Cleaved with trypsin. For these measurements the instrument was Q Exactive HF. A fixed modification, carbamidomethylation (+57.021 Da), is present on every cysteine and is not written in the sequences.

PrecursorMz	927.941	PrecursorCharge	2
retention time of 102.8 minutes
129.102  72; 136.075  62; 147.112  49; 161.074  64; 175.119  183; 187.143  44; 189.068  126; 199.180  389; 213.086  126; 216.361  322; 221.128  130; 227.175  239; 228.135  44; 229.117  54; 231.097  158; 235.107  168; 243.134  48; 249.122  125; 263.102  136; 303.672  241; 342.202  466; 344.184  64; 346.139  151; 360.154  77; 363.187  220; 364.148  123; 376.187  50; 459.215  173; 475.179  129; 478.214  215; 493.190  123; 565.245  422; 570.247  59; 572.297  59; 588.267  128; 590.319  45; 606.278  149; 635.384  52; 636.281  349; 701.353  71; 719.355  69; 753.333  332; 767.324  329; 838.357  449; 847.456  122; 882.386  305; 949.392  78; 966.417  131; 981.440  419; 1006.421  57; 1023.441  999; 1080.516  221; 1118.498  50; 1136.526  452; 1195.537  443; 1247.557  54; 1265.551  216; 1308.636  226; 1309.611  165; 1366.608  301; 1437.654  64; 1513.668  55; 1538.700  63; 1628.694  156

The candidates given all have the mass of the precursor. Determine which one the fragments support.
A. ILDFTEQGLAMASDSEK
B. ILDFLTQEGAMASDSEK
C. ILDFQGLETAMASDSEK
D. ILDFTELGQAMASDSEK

Answer: D

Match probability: 99%
Peak assignments: 147.11 -> y1, 363.19 -> y3, 478.21 -> y4, 565.25 -> y5, 636.28 -> y6, 767.32 -> y7, 838.36 -> y8, 966.42 -> y9, 1023.44 -> y10, 1136.53 -> y11, 1265.55 -> y12, 1366.61 -> y13, 1513.67 -> y14, 1628.69 -> y15, 227.18 -> b2, 342.20 -> b3, 590.32 -> b5, 719.36 -> b6, 129.10 -> y1-H2O, 949.39 -> y9-NH3, 1006.42 -> y10-NH3, 1118.50 -> y11-H2O, 1247.56 -> y12-H2O, 572.30 -> b5-H2O, 701.35 -> b6-H2O, 199.18 -> a2, 213.09 -> internal TE-H2O, 221.13 -> internal FT-CO, 229.12 -> internal LD, 231.10 -> internal TE, 235.11 -> internal DF-CO, 243.13 -> internal EL, 249.12 -> internal FT, 263.10 -> internal DF, 346.14 -> internal DFT-H2O, 364.15 -> internal DFT, 376.19 -> internal LDF, 493.19 -> internal DFTE
Likely also present: GMETELDVVEGMQFDR [z=2] - 175.12 -> y1, 189.07 -> b2, 753.33 -> y6, 981.44 -> y8, 1080.52 -> y9, 1195.54 -> y10, 1437.65 -> y12